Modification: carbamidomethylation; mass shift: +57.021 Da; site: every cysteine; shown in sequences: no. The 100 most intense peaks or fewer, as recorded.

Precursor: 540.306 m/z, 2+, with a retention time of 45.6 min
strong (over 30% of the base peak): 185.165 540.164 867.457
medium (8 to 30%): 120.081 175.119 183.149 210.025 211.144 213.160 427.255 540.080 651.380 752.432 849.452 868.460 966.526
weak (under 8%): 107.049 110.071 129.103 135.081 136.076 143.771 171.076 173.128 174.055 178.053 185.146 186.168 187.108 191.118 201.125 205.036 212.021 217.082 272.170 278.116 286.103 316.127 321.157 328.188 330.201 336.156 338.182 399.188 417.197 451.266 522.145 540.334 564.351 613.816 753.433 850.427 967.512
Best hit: LVDTSLIYR
Match confidence: confident
Modifications: none
Molecular formula: C49H82N12O15
Monoisotopic mass: 1078.6023 Da
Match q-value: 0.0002
Neutral mass: 1078.597 Da
Residues whose order the peaks leave open: none
Labelled peaks:
y7	867.457
a2	185.165
y6	752.432
y7 M+1	868.460
y8	966.526
b2	213.160
y5	651.380
y7-H2O	849.452
y1	175.119
y4	564.351
y6 M+1	753.433
y2	338.182
y3	451.266
DT internal	217.082
a2 M+1	186.168
DTSL internal	417.197
y2-NH3	321.157
b3	328.188
y7-NH3	850.427
imm(Y)	136.076
SL-CO internal	173.128
SL internal	201.125

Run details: Digestion enzyme: trypsin. The instrument was Q Exactive, and the fragmentation method was HCD.